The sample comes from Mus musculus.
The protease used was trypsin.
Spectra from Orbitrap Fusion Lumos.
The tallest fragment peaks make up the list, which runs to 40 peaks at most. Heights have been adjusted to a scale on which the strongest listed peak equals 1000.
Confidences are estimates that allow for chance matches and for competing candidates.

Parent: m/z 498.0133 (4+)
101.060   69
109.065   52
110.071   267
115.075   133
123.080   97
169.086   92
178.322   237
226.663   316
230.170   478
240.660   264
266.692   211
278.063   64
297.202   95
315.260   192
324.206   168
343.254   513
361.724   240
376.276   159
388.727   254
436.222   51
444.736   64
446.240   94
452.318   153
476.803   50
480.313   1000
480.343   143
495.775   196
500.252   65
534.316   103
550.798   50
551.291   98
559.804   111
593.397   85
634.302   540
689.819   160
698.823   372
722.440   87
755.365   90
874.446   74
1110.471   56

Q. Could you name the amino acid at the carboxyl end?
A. Lysine, symbol K.

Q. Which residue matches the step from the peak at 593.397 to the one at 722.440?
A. Difference 129.043, in line with glutamate (E) (residue mass 129.043).

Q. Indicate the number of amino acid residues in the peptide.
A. Its length is 12 residues.

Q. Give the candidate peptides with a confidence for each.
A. [TMT6plex]-IHLEC[Methylthio]QVDEDRK[TMT6plex] [0.99]

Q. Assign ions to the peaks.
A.
ion	m/z
Imm-H	110.071
whole tag	230.170
b2 2+	240.660
y2 2+	266.692
C[Methylthio]Q internal	278.063
b3 2+	297.202
a1	315.260
y3 2+	324.206
b1	343.254
b4 2+	361.724
y1	376.276
y4 2+	388.727
b5 2+	436.222
y5 2+	446.240
a2	452.318
b2	480.313
y6 2+	495.775
b6 2+	500.252
y7-H2O 2+	550.798
y7-NH3 2+	551.291
y7 2+	559.804
b3	593.397
y8 2+	634.302
y9-H2O 2+	689.819
y9 2+	698.823
b4	722.440
y10 2+	755.365
y5-NH3	874.446

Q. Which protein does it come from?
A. Titin (Ttn, A2ASS6), residues 4549 to 4560.

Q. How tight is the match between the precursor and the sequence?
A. Calculated m/z: 498.0129; error: +0.8 ppm.

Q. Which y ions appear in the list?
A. y1, y2, y3, y4, y5, y6, y7, y8, y9 and y10.